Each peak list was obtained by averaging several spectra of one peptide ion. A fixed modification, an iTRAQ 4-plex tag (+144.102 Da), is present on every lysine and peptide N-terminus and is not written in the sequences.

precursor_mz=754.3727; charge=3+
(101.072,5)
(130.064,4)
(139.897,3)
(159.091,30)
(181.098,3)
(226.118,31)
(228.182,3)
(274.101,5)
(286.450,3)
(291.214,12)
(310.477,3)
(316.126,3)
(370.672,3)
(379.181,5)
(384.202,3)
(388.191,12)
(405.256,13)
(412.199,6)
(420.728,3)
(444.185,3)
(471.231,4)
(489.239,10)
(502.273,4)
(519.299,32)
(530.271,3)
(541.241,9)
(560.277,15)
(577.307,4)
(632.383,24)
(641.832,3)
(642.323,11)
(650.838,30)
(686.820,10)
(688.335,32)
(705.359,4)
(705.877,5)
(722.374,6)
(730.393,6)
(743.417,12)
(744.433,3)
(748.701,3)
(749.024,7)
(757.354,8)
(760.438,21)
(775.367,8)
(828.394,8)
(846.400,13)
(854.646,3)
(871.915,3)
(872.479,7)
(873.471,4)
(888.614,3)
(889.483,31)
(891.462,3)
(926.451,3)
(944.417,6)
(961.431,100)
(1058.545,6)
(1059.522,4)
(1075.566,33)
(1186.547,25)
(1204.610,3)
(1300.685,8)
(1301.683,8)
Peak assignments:
y1: 291.214
y2: 405.256
y3: 519.299
y4: 632.383
y5: 760.438
y6: 889.483
y7: 1075.566
y9++: 650.838
b3: 388.191
b4: 489.239
b5: 560.277
b6: 688.335
b7: 775.367
b8: 846.400
b9: 961.431
b11: 1186.547
y3-NH3: 502.273
y5-NH3: 743.417
y9-H2O++: 641.832
y9-NH3++: 642.323
b4-H2O: 471.231
b7-H2O: 757.354
b8-H2O: 828.394
prec-NH3+++: 748.701
int. PQ: 226.118
int. SAD: 274.101
int. WE: 316.126
int. PQW: 412.199
int. QWE: 444.185
int. PQWE: 541.241
Imm-Q: 101.072
Imm-W: 159.091
prec-NH3+++ iso1: 749.024
Possible identities:
  GGETAQSADPQWEQLNNK - 0.99
Formula: C90[13C]6H149N27[15N]2O34
Calculated monoisotopic mass: 2260.0964 Da
Intensity explained: 81%
Backbone bonds with an ion: 14 of 17

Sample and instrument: Derived from Plasmodium falciparum. Acquired with HCD fragmentation.